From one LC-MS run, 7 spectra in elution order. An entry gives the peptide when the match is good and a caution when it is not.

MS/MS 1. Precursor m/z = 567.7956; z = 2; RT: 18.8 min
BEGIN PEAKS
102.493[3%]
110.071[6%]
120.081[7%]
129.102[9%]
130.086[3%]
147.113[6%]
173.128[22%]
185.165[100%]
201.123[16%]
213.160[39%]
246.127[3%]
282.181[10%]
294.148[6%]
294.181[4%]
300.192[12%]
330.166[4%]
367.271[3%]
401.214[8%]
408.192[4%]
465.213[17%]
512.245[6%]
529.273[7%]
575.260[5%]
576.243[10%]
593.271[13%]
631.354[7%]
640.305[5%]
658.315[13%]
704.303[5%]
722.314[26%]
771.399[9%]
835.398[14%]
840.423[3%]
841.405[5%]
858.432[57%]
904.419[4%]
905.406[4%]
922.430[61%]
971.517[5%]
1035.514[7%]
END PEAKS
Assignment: VLSLEQGNM(ox)K - confident
Chemical formula: C47H83N13O17S | Precursor error: +1.4 ppm | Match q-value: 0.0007 | Organism: Mus musculus | Measured neutral mass: 1133.577 Da | Termini: one end was not made by the enzyme
Annotated peaks: y1-H2O = 129.102, y1-NH3 = 130.086, y1 = 147.113, internal-LS-CO = 173.128, a2 = 185.165, internal-LS = 201.123, b2 = 213.160, b3-H2O = 282.181, y2 = 294.148, b3 = 300.192, internal-SLE = 330.166, y4-CH4SO = 401.214, y3 = 408.192, y4 = 465.213, y5-CH4SO = 529.273, y5-NH3 = 576.243, y5 = 593.271, y6-CH4SO = 658.315, y6-H2O = 704.303, y6 = 722.314, y7-CH4SO = 771.399, y7 = 835.398, y8-CH4SO = 858.432, y8-H2O = 904.419, y8-NH3 = 905.406, y8 = 922.430, y9-CH4SO = 971.517, y9 = 1035.514

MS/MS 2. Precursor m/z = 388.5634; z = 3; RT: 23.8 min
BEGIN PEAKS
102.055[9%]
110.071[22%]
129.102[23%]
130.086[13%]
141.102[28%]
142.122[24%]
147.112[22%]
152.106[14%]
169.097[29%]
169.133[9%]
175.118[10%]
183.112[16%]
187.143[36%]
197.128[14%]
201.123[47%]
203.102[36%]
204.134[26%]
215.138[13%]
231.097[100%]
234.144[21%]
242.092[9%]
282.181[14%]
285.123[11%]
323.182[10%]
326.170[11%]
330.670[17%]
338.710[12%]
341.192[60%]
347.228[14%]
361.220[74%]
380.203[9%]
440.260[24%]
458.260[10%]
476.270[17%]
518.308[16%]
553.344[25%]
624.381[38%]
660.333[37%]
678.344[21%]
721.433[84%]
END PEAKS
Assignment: LTEVPALVH(cam)K - leaning
Measured neutral mass: 1162.668 Da
Annotated peaks: E immonium = 102.055, H immonium = 110.071, y1-H2O = 129.102, y1-NH3 = 130.086, internal-PA-CO = 141.102, y1 = 147.112, internal-PA = 169.097, a2 = 187.143, b2-H2O = 197.128, internal-TE-CO = 203.102, b2 = 215.138, internal-TE = 231.097, internal-PAL = 282.181, y2-H2O = 323.182, b3-H2O = 326.170, y2 = 341.192, y6²⁺ = 361.220, y3 = 440.260, y4 = 553.344, y5 = 624.381, y6 = 721.433

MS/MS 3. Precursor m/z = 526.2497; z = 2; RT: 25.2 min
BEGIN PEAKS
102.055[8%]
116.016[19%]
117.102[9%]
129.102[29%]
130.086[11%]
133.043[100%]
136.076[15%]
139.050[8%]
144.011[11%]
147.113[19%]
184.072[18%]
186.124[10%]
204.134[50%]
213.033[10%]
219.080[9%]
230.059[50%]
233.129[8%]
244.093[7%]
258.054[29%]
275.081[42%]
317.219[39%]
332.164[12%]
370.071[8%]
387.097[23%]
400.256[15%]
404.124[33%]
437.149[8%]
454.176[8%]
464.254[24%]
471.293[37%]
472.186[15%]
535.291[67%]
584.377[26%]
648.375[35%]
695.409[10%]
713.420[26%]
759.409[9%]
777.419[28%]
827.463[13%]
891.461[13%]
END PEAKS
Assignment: C(cam)NELAM(ox)LGK - confident
Chemical formula: C42H74N12O15S2 | Precursor error: +1.0 ppm | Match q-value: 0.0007 | Organism: Mus musculus | Measured neutral mass: 1050.485 Da | Termini: one end was not made by the enzyme
Annotated peaks: E immonium = 102.055, y1-H2O = 129.102, y1-NH3 = 130.086, a1 = 133.043, y1 = 147.113, y2-H2O = 186.124, y2 = 204.134, internal-AM(ox) = 219.080, internal-NE = 244.093, b2-NH3 = 258.054, b2 = 275.081, y3 = 317.219, internal-LAM(ox) = 332.164, b3-NH3 = 387.097, y4-CH4SO = 400.256, b3 = 404.124, y4 = 464.254, y5-CH4SO = 471.293, y5 = 535.291, y6-CH4SO = 584.377, y6 = 648.375, y7-CH4SO = 713.420, y7-H2O = 759.409, y7 = 777.419, y8-CH4SO = 827.463, y8 = 891.461

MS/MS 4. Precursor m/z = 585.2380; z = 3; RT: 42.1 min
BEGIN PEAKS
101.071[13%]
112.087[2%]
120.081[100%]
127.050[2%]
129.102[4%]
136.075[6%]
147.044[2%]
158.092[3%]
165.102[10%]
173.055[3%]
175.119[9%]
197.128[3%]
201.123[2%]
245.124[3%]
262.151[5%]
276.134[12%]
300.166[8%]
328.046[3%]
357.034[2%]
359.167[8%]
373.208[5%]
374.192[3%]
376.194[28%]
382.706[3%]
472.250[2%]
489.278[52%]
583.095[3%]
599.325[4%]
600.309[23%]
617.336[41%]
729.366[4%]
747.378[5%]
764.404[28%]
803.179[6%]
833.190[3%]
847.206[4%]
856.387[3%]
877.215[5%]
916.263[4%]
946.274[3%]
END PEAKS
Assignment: GDQSTDYGIFQINSR + an iron(III) ion in place of three protons (+52.911 Da) (site open) - fairly confident
Organism: Mus musculus | Measured neutral mass: 1752.692 Da
Annotated peaks: Q immonium = 101.071, R-NH3 immonium = 112.087, F immonium = 120.081, Y immonium = 136.075, y1-NH3 = 158.092, b2 = 173.055, y1 = 175.119, y2-NH3 = 245.124, y2 = 262.151, internal-FQ = 276.134, y5-H2O²⁺ = 300.166, y3-NH3 = 359.167, y6-NH3²⁺ = 374.192, y3 = 376.194, y6²⁺ = 382.706, y4-NH3 = 472.250, y4 = 489.278, y5-H2O = 599.325, y5-NH3 = 600.309, y5 = 617.336, y6-NH3 = 747.378, y6 = 764.404, b8 = 877.215

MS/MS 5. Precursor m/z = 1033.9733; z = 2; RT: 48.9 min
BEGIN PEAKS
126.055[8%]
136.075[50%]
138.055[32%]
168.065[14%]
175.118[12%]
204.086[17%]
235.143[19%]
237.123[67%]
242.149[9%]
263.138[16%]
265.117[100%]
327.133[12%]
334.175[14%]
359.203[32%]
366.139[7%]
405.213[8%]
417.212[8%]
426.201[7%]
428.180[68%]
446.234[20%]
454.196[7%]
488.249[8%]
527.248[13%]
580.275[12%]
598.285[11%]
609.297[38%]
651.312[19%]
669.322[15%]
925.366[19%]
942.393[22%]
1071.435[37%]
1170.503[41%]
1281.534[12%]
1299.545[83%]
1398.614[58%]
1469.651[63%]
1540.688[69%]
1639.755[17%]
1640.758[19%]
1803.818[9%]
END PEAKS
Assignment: TYYVAAVEVEW(diox)DYSPSR - fairly confident
Chemical formula: C94H131N21O32 | Precursor error: +2.5 ppm | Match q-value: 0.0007 | Organism: Mus musculus | Measured neutral mass: 2065.932 Da
Annotated peaks: Y immonium = 136.075, y1 = 175.118, internal-YV-CO = 235.143, a2 = 237.123, internal-VAA = 242.149, internal-YV = 263.138, b2 = 265.117, internal-YY = 327.133, internal-YVA = 334.175, y3 = 359.203, internal-YVAA = 405.213, internal-YYV = 426.201, b3 = 428.180, y4 = 446.234, b4 = 527.248, b5-H2O = 580.275, b5 = 598.285, y5 = 609.297, b6-H2O = 651.312, b6 = 669.322, y7-NH3 = 925.366, y7 = 942.393, y8 = 1071.435, y9 = 1170.503, y10-H2O = 1281.534, y10 = 1299.545, y11 = 1398.614, y12 = 1469.651, y13 = 1540.688, y14 = 1639.755, y14 M+1 = 1640.758

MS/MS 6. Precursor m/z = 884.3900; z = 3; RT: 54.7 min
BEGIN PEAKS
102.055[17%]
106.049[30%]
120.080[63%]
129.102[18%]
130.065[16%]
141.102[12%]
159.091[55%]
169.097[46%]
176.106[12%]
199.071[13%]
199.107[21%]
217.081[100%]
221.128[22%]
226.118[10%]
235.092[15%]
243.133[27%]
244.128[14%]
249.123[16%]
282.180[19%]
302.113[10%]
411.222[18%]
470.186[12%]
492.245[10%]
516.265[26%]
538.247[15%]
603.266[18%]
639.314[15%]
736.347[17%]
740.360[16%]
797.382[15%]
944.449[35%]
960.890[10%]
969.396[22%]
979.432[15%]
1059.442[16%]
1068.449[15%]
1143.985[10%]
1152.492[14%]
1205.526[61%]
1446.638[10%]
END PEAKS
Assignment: FTDKFTGFWDSNPEDQPTPAIES + a sodium ion in place of a proton (+21.982 Da) (site open) - fairly confident
Organism: Mus musculus | Measured neutral mass: 2650.148 Da
Annotated peaks: E immonium = 102.055, y1 = 106.049, F immonium = 120.080, internal-PA-CO = 141.102, W immonium = 159.091, internal-PA = 169.097, internal-PT = 199.107, y2-H2O = 217.081, a2 = 221.128, internal-QP = 226.118, y2 = 235.092, internal-IE = 243.133, internal-DK = 244.128, b2 = 249.123, internal-PAI = 282.180, internal-WD = 302.113, internal-PAIE = 411.222, b4 = 492.245, y5 = 516.265, b5 = 639.314, b6 = 740.360, b7 = 797.382, b8 = 944.449, b16-NH3²⁺ = 960.890, b16²⁺ = 969.396, y9 = 979.432, b18-H2O²⁺ = 1059.442, b18²⁺ = 1068.449, b20-NH3²⁺ = 1143.985, b20²⁺ = 1152.492, y11 = 1205.526, b12 = 1446.638

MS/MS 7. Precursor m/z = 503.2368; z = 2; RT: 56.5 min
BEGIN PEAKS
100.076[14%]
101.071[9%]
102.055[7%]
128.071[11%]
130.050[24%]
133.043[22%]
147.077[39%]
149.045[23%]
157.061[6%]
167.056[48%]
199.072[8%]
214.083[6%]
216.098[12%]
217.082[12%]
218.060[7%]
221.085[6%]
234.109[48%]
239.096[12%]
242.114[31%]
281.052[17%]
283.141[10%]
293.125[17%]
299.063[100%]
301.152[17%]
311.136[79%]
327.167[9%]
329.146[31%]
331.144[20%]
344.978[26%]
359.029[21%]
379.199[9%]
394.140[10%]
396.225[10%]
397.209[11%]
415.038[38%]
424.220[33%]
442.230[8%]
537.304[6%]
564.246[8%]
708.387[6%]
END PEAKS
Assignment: (fo)-VNSILGC(cam)SQ - fairly confident
Chemical formula: C40H68N12O16S | Precursor error: -0.6 ppm | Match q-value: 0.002 | Organism: Mus musculus | Measured neutral mass: 1004.459 Da
Annotated peaks: a1 = 100.076, Q immonium = 101.071, b1 = 128.071, y1-NH3 = 130.050, C(cam) immonium = 133.043, y1 = 147.077, y2-H2O = 216.098, y2-NH3 = 217.082, internal-GC(cam) = 218.060, y2 = 234.109, b2 = 242.114, a3 = 301.152, b3-H2O = 311.136, b3 = 329.146, internal-LGC(cam) = 331.144, y3 = 394.140, b4-H2O = 424.220, b4 = 442.230, b5-H2O = 537.304, y5 = 564.246

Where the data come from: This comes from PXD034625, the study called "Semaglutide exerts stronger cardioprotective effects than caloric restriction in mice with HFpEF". The sample under study is from Mus musculus. Proteins from plasma digested with trypsin, peptides fractionated offline (Dionex Ultimate 3000), separated by Easy-nLC 1200 and measured on Orbitrap Exploris 480 or Q Exactive HF; DDA library runs, DIA for samples. Conditions of this sample: material: blood plasma. Protein digestion was performed with trypsin. Fragment ions were generated by HCD.